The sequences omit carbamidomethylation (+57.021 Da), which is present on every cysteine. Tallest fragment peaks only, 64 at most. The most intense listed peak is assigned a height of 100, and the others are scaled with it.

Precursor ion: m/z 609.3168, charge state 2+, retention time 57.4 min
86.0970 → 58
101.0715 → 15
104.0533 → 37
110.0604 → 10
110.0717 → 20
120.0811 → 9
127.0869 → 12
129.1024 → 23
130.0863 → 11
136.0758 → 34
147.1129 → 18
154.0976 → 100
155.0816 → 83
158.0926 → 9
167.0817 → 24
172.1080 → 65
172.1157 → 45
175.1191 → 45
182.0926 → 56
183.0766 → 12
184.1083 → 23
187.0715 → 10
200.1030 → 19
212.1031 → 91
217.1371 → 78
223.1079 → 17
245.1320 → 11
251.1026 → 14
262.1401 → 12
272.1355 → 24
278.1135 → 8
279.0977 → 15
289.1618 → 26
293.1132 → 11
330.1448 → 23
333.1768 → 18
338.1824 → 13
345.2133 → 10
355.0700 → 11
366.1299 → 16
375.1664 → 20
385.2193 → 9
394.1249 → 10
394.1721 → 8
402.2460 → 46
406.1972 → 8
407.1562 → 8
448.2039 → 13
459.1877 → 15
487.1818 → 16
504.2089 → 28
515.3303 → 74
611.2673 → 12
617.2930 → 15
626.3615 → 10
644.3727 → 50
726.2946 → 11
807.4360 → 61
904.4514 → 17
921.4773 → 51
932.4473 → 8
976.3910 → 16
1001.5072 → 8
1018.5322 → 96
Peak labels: y1 175.12, y2 289.16, y3 402.25, y4 515.33, y5 644.37, y6 807.44, y7 921.48, y8 1018.53, b2 200.10, y1-17 158.09, y2-17 272.14, y3-17 385.22, y5-18 626.36, y7-17 904.45, y8-17 1001.51, b2-18 182.09, b2-17 183.08, b4-17 394.17, a1 101.07, a2 172.11, internal PN-28 184.11, internal PN 212.10, internal NY 278.11, internal YE 293.11, internal PNY 375.17, internal YEI 406.20, internal NYE 407.16, internal PNYE 504.21, internal PNYEI 617.29, L/I immonium 86.10, Y immonium 136.08
Candidate sequences: {"QAPNYEIINR": "very strong"}
Formula: C53H84N16O17
Calculated monoisotopic mass: 1216.6200 Da
Mass error: -0.8 ppm
Observed mass: 1216.619 Da

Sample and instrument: The sample originates from Staphylococcus aureus. The study asks how a phage-resistant clinical Staphylococcus aureus strain of sequence type 239 responds to infection with a Herelleviridae phage. Exponential cultures were either infected with phage vB_SauM-515A1 at MOI 10 or left uninfected for 30 min, in three biological replicates, and analysed by proteomics alongside transcriptomics. The sample: strain: SA191REV (sequence type 239); material: cells; medium: LB. Peptides were generated by digestion with trypsin. Measured on Q Exactive HF.